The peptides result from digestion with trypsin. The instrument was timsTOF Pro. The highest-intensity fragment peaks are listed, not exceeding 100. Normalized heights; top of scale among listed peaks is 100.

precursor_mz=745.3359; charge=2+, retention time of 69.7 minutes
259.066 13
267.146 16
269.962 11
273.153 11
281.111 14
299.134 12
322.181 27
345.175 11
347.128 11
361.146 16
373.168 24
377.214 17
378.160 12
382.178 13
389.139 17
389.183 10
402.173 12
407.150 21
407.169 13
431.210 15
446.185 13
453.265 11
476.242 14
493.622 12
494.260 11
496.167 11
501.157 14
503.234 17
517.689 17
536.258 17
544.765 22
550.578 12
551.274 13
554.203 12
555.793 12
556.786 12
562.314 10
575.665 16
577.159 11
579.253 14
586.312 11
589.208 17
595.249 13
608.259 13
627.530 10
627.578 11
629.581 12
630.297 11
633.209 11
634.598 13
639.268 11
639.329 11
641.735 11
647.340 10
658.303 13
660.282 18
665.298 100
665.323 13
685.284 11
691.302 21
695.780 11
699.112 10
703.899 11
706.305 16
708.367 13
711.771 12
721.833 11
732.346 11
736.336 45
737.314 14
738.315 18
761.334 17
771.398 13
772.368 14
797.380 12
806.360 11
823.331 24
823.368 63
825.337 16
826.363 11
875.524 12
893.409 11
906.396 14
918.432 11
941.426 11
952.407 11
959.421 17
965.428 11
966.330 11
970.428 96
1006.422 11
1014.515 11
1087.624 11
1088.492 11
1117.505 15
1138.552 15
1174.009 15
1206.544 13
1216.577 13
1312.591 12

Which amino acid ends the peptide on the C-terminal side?
The residue is arginine (R).

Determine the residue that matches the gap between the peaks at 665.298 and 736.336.
Spacing 71.038 -> alanine (A), residue mass 71.037.

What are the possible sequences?
GIDSFFSAPMDFR (0.99)

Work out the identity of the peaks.
665.30	y5
970.43	y8
823.37	y7
736.34	y6
322.18	y2
373.17	b4
660.28	y11^2+
1117.51	y9
345.18	a4

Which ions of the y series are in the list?
y2, y5, y6, y7, y8, y9 and y11.

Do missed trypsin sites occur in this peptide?
No missed sites.